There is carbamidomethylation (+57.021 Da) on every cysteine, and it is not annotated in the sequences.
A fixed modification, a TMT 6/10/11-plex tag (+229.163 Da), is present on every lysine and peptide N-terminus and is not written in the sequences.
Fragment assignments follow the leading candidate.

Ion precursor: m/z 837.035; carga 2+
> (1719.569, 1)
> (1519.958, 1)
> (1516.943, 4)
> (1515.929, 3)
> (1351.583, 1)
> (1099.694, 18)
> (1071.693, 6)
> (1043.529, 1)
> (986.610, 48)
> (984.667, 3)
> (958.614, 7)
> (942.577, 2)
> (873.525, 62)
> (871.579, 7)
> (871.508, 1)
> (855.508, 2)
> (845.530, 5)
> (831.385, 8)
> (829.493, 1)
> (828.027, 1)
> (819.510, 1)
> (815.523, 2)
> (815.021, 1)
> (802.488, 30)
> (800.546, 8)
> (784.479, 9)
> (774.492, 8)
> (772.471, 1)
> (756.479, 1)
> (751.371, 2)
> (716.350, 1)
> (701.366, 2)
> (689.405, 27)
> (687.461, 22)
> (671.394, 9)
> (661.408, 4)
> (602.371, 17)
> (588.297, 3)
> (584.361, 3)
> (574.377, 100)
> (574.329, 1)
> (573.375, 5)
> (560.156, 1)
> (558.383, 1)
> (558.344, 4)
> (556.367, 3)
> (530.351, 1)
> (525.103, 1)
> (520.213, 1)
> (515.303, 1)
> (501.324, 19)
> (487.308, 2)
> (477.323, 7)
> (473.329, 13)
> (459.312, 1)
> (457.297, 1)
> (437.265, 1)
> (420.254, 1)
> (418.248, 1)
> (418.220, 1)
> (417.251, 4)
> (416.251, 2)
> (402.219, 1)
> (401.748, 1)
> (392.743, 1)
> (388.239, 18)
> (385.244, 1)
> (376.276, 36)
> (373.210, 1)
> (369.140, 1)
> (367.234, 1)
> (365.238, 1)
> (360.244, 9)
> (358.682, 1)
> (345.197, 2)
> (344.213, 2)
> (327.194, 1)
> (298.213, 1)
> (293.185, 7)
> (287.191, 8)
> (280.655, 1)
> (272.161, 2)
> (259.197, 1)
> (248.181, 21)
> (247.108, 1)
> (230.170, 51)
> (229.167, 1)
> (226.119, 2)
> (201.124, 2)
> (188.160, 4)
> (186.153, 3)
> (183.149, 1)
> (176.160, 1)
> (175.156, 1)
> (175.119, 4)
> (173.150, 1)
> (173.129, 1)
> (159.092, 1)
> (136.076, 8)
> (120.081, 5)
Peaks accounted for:
y1 376.276
y2 477.323
y3 574.377
y4 687.461
y5 800.546
y6 871.579
y7 984.667
y8 1071.693
b1 287.191
b2 388.239
b3 501.324
b4 602.371
b5 689.405
b6 802.488
b7 873.525
b8 986.610
b9 1099.694
y2-H2O 459.312
y3-H2O 556.367
b4-H2O 584.361
b5-H2O 671.394
b6-H2O 784.479
b7-H2O 855.508
a1 259.197
a2 360.244
a3 473.329
a5 661.408
a6 774.492
a7 845.530
a8 958.614
precursor-H2O^2 828.027
SL-CO internal 173.129
SL internal 201.124
SLA internal 272.161
LAL internal 298.213
TSLA internal 373.210
SLAL internal 385.244
cleaved tag 230.170
Hits:
#1 GTLTSLALLPTK, 99%
Modifications: only the fixed ones; Calculated monoisotopic mass: 1672.0541 Da; Matched intensity: 80%; Bond coverage: 11 of 11; Source protein: WD repeat-containing protein 81 (WDR81, Q562E7); Protein positions: 1914-1925; Organism: Homo sapiens; Order taken from the database: none

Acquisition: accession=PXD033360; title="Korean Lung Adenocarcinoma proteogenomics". The sample was prepared from Homo sapiens. Sample details: material: lung tissue; clinical group: never-smoker lung adenocarcinoma without EGFR or ALK alteration; extract: tryptic peptides, high-pH reversed-phase fraction, global proteome; fraction: 4. The protease used was trypsin. The spectra come from Q Exactive, and fragmentation was by HCD.